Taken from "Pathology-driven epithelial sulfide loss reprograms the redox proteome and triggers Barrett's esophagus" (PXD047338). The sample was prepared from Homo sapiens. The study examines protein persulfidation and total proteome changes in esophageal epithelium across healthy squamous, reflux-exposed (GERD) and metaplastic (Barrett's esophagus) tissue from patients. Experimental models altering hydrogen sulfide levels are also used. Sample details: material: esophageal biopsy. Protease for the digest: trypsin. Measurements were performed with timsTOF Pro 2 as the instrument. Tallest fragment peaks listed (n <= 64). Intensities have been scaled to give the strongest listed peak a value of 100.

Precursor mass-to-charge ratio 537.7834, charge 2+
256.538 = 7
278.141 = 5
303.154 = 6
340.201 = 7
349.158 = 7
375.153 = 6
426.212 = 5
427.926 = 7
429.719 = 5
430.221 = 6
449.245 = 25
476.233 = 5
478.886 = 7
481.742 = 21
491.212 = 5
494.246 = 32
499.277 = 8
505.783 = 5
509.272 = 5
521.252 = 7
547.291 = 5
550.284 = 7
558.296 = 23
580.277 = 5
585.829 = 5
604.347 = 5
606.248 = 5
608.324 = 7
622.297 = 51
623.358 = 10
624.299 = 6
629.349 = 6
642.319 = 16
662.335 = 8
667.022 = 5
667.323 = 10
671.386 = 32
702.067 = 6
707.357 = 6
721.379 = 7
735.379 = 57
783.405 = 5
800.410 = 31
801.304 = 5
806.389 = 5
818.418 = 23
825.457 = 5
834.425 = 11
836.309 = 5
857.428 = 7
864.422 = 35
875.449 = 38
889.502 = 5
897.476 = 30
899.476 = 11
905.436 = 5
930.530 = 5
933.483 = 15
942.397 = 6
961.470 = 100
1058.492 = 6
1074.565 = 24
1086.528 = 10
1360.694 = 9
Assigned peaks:
y4-H2O	476.233
parent-CH4SO^2+	505.783
y5-CH4SO	558.296
y5	622.297
y6-CH4SO	671.386
y6	735.379
y7	864.422
y8-CH4SO	897.476
y8	961.470
parent	1074.565
Call: IPEIQATM[Oxidation]R
Match probability: 0.99
Runners-up: none
PTMs: oxidation on M8
Molecular formula: C45H79N13O15S
Calculated monoisotopic mass: 1073.5539 Da
Mass error: -1.6 ppm
Matched intensity: 42%
Backbone bonds with an ion: 4 of 8
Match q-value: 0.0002
Species: Homo sapiens
Order not shown by the fragments: Q5-R9